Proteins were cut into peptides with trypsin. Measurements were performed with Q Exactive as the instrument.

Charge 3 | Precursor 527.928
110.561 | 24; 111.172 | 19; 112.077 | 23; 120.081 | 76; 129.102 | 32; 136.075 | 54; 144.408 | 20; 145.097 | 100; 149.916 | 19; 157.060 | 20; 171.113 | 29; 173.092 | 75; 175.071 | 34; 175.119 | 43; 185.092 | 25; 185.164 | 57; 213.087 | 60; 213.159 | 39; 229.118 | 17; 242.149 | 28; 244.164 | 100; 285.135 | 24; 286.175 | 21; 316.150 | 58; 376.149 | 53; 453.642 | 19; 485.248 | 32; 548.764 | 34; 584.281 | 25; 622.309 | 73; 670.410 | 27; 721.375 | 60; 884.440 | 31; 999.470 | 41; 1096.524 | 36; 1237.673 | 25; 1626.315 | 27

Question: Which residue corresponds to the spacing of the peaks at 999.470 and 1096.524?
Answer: The distance between the peaks is 97.054, which fits the residue mass of proline (P), 97.053.

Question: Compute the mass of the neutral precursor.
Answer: 1580.762 Da, which is the difference m/z − 1.00728 multiplied by 3.

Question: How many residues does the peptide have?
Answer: Residue count: 13.

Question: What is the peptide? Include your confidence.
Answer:
* SDLVAPDYVHFYR - 99%

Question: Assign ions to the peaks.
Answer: 120.081 (immonium F), 136.075 (immonium Y), 171.113 (int. VA), 175.071 (a2), 175.119 (y1), 185.092 (int. PD-CO), 185.164 (int. LV-CO), 213.087 (int. PD), 213.159 (int. LV), 229.118 (int. DL), 285.135 (int. HF), 316.150 (b3), 376.149 (int. PDY), 485.248 (y3), 548.764 (y8++), 584.281 (y9++), 622.309 (y4), 721.375 (y5), 884.440 (y6), 999.470 (y7), 1096.524 (y8)

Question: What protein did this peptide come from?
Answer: Ig-like domain-containing protein (LOC115589970, A0A671V6C9), residues 1028 to 1040.

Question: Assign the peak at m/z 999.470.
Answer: The ion y7 gives the peak at m/z 999.470; it corresponds to the last 7 residues (DYVHFYR), charge 1+.

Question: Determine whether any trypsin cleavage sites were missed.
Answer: It has none.

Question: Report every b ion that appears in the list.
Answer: b3.